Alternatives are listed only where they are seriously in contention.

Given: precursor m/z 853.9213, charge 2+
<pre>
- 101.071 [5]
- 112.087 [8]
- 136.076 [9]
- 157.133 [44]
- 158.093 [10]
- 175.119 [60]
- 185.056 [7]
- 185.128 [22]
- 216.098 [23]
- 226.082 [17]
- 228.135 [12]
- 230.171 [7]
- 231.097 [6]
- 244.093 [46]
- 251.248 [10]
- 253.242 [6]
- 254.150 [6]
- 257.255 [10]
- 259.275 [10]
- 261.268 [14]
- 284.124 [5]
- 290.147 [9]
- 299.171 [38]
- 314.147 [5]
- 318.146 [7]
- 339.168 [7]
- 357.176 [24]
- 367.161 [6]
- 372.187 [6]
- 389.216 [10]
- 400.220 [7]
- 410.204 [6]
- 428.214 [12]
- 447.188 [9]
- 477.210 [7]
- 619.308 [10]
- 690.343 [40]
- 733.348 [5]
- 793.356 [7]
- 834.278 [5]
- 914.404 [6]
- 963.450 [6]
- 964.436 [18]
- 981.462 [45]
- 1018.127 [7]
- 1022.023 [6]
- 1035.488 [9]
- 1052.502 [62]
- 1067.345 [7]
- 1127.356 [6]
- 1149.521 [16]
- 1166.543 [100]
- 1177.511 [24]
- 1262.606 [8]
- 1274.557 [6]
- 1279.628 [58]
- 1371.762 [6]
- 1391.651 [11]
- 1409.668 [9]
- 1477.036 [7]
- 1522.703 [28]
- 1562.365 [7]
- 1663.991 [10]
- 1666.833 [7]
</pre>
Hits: {"AINELNAQYATEVDR": "very high, 99%"}
Molecular formula: C72H115N21O27
Error: +0.5 ppm
Explained intensity: 78%
Source protein: Uncharacterized protein (MGAL_10B077567, A0A8B6HIW0)
Residues: 291-305
Protein's organism: Mytilus galloprovincialis
Observed mass: 1705.828 Da
Order not fixed by the main ion series: A1-I2, Q8-Y9, T11-E12
What each peak is: immonium Q at 101.071, immonium R-NH3 at 112.087, immonium Y at 136.076, a2 at 157.133, y1-NH3 at 158.093, y1 at 175.119, b2 at 185.128, internal-NE-CO at 216.098, internal-NE-H2O at 226.082, internal-IN at 228.135, internal-TE at 231.097, internal-NE at 244.093, y2 at 290.147, b3 at 299.171, internal-NAQ at 314.147, internal-INE-H2O at 339.168, internal-INE at 357.176, y3-NH3 at 372.187, y3 at 389.216, a4 at 400.220, b4-H2O at 410.204, b4 at 428.214, internal-NAQY at 477.210, y5 at 619.308, y6 at 690.343, y8-H2O at 963.450, y8-NH3 at 964.436, y8 at 981.462, y9 at 1052.502, y10-NH3 at 1149.521, y10 at 1166.543, y11-NH3 at 1262.606, y11 at 1279.628, y12-NH3 at 1391.651, y13 at 1522.703

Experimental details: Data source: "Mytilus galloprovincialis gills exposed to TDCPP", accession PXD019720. The sample comes from Mytilus galloprovincialis. Conditions of this sample: run type: fraction series; material: gills; mixed conditions: control, solvent control (acetone) and TDCPP 10 µg/L at 7 and 28 days; extract: high pH reversed-phase peptide fraction; fraction: fraction 1. Protease used: trypsin. Instrument for these spectra: LTQ Orbitrap Elite.